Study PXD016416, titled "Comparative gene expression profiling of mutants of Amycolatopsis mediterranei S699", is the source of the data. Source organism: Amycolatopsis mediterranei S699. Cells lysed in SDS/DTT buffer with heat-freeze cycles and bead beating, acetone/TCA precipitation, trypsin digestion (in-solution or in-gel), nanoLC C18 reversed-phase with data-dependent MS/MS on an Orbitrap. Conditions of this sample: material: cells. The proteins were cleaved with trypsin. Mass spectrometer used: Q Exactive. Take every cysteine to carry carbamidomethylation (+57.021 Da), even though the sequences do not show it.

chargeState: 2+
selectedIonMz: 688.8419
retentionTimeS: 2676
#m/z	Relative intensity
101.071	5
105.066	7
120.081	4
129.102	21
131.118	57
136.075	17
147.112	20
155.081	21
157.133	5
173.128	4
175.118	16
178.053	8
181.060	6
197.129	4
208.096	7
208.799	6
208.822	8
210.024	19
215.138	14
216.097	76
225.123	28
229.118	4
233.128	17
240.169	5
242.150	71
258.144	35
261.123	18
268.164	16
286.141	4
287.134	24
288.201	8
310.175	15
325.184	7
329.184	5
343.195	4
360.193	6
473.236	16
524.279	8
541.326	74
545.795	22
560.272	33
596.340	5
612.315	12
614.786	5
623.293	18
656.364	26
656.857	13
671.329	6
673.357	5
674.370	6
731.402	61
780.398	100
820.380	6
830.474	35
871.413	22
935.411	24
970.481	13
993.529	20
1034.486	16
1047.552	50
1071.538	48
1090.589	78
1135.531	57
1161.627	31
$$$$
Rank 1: LQTVDM[+15.9949]ISYYK, probability 99%
Formula: C62H97N13O20S; Monoisotopic mass: 1375.6694 Da; Precursor mass error: -0.1 ppm; Matched intensity: 32%; Cleavages seen: 9 of 10; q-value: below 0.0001; Source protein: ABC transporter substrate-binding protein (RAM_47230, A0A9R0P7T3); Position in protein: 132-142; Organism: Amycolatopsis mediterranei; Observed mass: 1375.669 Da
Fragment assignments: 147.112 -> y1+, 310.175 -> y2+, 473.236 -> y3+, 560.272 -> y4+, 673.357 -> y5+, 820.380 -> y6+, 935.411 -> y7+, 1034.486 -> y8+, 1135.531 -> y9+, 242.150 -> b2+, 343.195 -> b3+, 129.102 -> y1-H2O+, 871.413 -> y7-CH4SO+, 970.481 -> y8-CH4SO+, 1071.538 -> y9-CH4SO+, 623.293 -> y10-H2O++, 225.123 -> b2-NH3+, 325.184 -> b3-H2O+, 101.071 -> immonium Q, 136.075 -> immonium Y
Likely co-fragmented peptide: SQAPYVGTGVELR (2+, m/z 688.86): 175.118 -> y1+, 216.097 -> b2+, 287.134 -> b3+, 288.201 -> y2+, 731.402 -> y7+, 830.474 -> y8+, 993.529 -> y9+, 1090.589 -> y10+, 1161.627 -> y11+